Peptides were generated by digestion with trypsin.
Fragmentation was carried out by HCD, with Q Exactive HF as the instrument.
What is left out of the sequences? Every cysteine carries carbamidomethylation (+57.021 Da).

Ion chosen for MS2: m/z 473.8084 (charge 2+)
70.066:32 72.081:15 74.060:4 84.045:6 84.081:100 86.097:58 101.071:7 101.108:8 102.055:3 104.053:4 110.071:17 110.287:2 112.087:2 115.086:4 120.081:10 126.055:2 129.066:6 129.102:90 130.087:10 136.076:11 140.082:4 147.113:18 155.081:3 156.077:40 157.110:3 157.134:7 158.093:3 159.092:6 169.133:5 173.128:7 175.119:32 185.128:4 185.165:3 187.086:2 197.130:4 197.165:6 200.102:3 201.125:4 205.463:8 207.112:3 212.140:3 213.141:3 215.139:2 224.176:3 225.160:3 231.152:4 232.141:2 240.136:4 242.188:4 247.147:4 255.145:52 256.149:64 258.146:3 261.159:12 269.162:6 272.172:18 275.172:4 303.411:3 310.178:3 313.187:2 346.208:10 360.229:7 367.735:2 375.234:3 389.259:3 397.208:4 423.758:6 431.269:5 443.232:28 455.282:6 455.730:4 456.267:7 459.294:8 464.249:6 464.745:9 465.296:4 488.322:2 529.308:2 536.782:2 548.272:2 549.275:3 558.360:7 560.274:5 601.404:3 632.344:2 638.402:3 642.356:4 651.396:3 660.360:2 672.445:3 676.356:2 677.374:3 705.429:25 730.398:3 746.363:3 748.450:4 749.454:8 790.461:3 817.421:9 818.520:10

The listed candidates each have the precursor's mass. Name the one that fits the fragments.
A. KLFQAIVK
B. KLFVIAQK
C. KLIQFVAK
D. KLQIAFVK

Answer: B
The b and y ion matches total 6 for A, 12 for B, 4 for C and 4 for D.

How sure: firm, 99%
Marked peaks:
72.081: imm(V)
84.045: imm(Q-NH3)
84.081: imm(K-NH3)
86.097: imm(L/I)
101.071: imm(Q)
101.108: a1
120.081: imm(F)
129.102: y1-H2O
130.087: y1-NH3
147.113: y1
224.176: b2-H2O
225.160: b2-NH3
242.188: b2
258.146: y2-NH3
275.172: y2
313.187: internal IAQ
346.208: y3
360.229: internal LFV
389.259: b3
431.269: internal FVIA
459.294: y4
465.296: precursor-NH3²⁺
488.322: b4
558.360: y5
601.404: b5
672.445: b6
705.429: y6
818.520: y7